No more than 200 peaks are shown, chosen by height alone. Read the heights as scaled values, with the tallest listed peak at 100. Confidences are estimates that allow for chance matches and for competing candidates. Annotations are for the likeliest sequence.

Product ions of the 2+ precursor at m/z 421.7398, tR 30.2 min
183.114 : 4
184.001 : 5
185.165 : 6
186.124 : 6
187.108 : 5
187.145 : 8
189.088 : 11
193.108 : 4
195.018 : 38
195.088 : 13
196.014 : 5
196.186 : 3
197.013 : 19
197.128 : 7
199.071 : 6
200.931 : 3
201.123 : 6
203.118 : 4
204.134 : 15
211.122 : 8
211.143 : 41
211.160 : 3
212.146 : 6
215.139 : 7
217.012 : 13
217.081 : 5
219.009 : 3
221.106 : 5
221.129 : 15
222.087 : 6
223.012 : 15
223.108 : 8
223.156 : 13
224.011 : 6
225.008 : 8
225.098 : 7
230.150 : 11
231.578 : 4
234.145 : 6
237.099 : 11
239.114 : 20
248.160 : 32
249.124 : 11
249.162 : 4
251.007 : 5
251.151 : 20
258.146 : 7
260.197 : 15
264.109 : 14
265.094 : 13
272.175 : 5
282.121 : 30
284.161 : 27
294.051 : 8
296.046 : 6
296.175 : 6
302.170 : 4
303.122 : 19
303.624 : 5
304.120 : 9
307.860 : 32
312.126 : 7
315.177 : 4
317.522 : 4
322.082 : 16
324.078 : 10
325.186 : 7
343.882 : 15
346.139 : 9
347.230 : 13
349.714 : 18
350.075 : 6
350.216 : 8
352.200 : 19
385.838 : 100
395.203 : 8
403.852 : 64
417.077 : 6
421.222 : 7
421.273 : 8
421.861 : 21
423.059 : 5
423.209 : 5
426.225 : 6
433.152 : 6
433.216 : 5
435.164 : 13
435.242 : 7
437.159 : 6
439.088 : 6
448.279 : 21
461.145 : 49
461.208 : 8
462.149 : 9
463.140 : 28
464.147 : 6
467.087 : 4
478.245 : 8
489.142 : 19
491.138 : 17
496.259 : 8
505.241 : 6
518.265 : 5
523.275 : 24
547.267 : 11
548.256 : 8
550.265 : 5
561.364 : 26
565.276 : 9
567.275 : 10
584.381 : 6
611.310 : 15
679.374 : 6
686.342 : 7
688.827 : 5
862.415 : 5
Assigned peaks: y2 +LK 260.197; y3 +S 347.230; y4 +T 448.279; y5 +L 561.364; y6++ +H 349.714; b2 +(carb)-TH 282.121; b3 +L 395.203; b4 +T 496.259; y5-H2O++ 272.175; b2-H2O 264.109; b4-H2O 478.245; b5-H2O 565.276; y6++ isotope 350.216
Candidates:
1. (carb)-THLTSLK	0.40
Neutral mass: 841.465 Da

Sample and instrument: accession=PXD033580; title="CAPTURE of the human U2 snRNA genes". Sample from Homo sapiens. The sample was digested using trypsin. The instrument was Q Exactive, and the fragmentation method was HCD.